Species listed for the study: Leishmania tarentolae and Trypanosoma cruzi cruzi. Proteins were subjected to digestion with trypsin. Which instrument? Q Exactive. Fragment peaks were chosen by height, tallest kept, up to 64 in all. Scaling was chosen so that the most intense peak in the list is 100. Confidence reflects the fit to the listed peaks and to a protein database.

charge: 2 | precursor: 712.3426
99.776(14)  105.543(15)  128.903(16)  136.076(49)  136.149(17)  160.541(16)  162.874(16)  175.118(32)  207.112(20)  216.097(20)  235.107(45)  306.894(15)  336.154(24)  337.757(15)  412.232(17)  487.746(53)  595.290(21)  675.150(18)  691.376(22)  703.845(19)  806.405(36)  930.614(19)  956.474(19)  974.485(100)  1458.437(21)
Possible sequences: {"YATNPAN[Deamidated]TSKAER": "confident, 98%"}
Modified residues: deamidation on N7 | Theoretical neutral mass: 1422.6739 Da | Mass error: -2.3 ppm | Bonds covered: 5 of 12 | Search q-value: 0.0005 | Order not shown by the fragments: Y1-A2, P5-N7, T8-E12
Peak annotations:
175.118 → y1 +R
691.376 → y6
974.485 → y9 +PAN[Deamidated]
487.746 → y9++
595.290 → y11++ +TN
235.107 → b2 +YA
336.154 → b3 +T
956.474 → y9-H2O
207.112 → a2
216.097 → int TN
136.076 → Y immonium